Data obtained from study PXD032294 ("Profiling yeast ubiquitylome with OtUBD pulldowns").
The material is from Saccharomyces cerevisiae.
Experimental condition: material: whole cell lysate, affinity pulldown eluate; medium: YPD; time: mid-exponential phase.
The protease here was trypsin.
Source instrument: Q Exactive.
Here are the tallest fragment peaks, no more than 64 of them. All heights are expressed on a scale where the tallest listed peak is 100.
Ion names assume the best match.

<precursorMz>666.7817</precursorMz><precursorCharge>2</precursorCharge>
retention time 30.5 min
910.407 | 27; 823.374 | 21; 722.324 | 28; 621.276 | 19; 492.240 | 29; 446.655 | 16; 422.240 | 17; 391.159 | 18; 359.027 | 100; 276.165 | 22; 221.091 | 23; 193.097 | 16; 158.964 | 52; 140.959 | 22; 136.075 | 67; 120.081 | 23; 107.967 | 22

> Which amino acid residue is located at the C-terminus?
That is arginine (R).

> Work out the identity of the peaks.
136.075 (Imm-Y) | 193.097 (a2) | 221.091 (b2) | 276.165 (y2) | 492.240 (y4) | 621.276 (y5) | 722.324 (y6) | 823.374 (y7) | 910.407 (y8)

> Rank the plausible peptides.
1. YGSDSTTESETR (very strong, 99%)

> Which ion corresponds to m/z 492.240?
Peak m/z 492.240 -> y4: the last 4 residues (SETR), charge 1+.

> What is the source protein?
Nicotinamide/nicotinic acid mononucleotide adenylyltransferase 1 (NMA1, Q06178), residues 109 to 120.